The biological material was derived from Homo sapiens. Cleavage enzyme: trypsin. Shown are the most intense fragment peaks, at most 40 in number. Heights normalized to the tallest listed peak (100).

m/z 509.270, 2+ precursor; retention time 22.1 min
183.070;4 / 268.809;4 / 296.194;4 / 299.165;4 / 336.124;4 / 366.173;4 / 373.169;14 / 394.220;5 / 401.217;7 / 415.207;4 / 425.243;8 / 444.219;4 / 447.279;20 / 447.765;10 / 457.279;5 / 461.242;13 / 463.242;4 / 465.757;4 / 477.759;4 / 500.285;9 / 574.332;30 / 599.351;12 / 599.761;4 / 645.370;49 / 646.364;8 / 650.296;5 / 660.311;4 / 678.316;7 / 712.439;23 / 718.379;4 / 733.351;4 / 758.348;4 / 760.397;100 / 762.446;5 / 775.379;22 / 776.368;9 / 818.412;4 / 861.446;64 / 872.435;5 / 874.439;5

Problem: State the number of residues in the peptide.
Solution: 9 residues.

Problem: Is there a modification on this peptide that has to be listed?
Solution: Yes. To report: carbamidomethylation on the N-terminus.

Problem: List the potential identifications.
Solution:
  [Carbamidomethyl]-VTDALNATR [90%]

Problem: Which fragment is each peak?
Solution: 373.169 [b_3]; 444.219 [y_4-NH3]; 574.332 [y_5]; 645.370 [y_6]; 760.397 [y_7]; 861.446 [y_8]

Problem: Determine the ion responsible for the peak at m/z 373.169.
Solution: The m/z 373.169 peak is b_3, meaning the first 3 residues (VTD), charge 1+.

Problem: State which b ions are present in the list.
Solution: b3.

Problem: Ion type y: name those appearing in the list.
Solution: y5, y6, y7 and y8.

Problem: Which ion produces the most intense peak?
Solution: m/z 760.397: y_7, the last 7 residues (DALNATR), charge 1+.